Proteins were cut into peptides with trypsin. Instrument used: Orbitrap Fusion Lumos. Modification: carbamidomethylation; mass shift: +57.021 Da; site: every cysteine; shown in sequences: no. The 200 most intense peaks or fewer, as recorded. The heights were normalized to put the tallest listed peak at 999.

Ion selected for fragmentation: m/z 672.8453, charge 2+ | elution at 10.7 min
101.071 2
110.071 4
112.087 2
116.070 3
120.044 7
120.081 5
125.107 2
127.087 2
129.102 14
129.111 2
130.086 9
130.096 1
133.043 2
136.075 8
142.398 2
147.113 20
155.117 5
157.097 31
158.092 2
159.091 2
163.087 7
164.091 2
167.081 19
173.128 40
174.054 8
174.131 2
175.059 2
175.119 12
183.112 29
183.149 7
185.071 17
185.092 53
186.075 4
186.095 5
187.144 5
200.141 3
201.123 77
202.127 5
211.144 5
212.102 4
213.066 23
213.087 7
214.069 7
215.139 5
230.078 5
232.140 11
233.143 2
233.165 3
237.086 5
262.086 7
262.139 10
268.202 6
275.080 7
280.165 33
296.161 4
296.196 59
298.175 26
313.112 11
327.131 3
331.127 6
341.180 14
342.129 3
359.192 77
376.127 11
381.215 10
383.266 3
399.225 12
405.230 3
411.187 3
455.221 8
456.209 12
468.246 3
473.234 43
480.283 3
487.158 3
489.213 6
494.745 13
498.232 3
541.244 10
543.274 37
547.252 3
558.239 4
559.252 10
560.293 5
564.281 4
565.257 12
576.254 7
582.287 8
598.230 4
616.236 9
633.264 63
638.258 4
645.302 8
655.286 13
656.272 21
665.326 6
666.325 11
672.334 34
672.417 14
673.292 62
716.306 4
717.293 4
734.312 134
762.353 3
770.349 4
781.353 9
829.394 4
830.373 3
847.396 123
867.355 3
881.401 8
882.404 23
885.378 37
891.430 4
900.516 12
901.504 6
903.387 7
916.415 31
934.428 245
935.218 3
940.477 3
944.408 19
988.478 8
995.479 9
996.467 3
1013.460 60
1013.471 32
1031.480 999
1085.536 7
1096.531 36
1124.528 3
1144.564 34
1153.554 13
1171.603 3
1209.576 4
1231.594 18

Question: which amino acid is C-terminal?
Residue: lysine (K).

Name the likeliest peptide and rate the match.
LSIPSLTCNPDK
Assignment confidence: very strong, 99%

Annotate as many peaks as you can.
129.102 is y1-18, 130.086 is y1-17, 133.043 is imm(C(cam)), 147.113 is y1, 157.097 is int. PS-28, 167.081 is int. PS-18, 173.128 is a2, 174.131 is a2 13C, 183.112 is b2-18, 183.149 is int. IP-28, 185.092 is int. PS, 186.095 is int. PS 13C, 187.144 is int. LT-28, 201.123 is b2, 202.127 is b2 13C, 211.144 is int. IP, 212.102 is int. NP, 213.087 is int. PD, 215.139 is int. LT, 262.086 is int. TC, 262.139 is y2, 275.080 is int. CN, 280.165 is int. SIP-18, 296.196 is b3-18, 298.175 is int. SIP, 327.131 is int. NPD, 341.180 is y3-18, 359.192 is y3, 376.127 is int. TCN, 399.225 is int. PSLT, 455.221 is y4-18, 456.209 is y4-17, 473.234 is y4, 480.283 is b5-18, 487.158 is int. CNPD, 489.213 is int. LTCN, 559.252 is int. PSLTC, 616.236 is y5-17, 633.264 is y5, 673.292 is int. PSLTCN, 716.306 is y6-18, 717.293 is y6-17, 734.312 is y6, 830.373 is y7-17, 847.396 is y7, 916.415 is y8-18, 934.428 is y8, 1013.471 is y9-18, 1031.480 is y9, 1144.564 is y10, 1231.594 is y11